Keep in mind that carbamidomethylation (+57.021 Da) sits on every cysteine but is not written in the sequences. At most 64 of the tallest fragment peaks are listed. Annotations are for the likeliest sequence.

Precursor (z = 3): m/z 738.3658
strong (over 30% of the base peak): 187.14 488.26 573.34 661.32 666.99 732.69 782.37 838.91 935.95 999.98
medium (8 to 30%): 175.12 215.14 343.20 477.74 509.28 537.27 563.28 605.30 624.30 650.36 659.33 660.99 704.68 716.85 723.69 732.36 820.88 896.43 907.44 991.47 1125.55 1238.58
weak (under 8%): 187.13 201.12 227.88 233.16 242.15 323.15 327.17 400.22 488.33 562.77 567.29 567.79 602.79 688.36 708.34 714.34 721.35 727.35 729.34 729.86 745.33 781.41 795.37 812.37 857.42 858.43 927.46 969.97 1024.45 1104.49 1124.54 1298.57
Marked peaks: 175.12 -> y1, 573.34 -> y5, 688.36 -> y6, 488.26 -> y8++, 602.79 -> y10++, 659.33 -> y11++, 716.85 -> y12++, 782.37 -> y13++, 838.91 -> y14++, 907.44 -> y15++, 935.95 -> y16++, 624.30 -> y16+++, 999.98 -> y17++, 666.99 -> y17+++, 704.68 -> y18+++, 215.14 -> b2, 343.20 -> b3, 400.22 -> b4, 537.27 -> b5, 650.36 -> b6, 781.41 -> b7, 896.43 -> b8, 1238.58 -> b11, 820.88 -> b14++, 991.47 -> y17-NH3++, 812.37 -> b14-NH3++, 187.14 -> a2, 509.28 -> a5, 732.36 -> precursor-H2O+++, 732.69 -> precursor-NH3+++, 201.12 -> int TV, 242.15 -> int LQ, 323.15 -> int QGH
Candidate: TLQGHLMDLNDMRDPTVTR
Conf.: 0.99
Alternatives: none close
Chemical formula: C91H153N29O31S2 | Theoretical neutral mass: 2212.0729 Da | Mass error: +1.2 ppm | Matched intensity: 77% | Backbone bonds with an ion: 13 of 18 | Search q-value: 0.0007 | Source protein: Uncharacterized protein (WBGene00104946, A0A8R1YFW3) | Location: 267-285 | Species: Pristionchus pacificus

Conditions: Species listed for the study: Caenorhabditis briggsae and Pristionchus pacificus. Recorded for this sample: material: whole animals (gravid adults); genotype: wild type; treatment: IgG control (rabbit IgG); time: adult; extract: immunoprecipitation. Cleaved with trypsin. Tandem mass spectra were obtained on Q Exactive Plus by means of HCD fragmentation.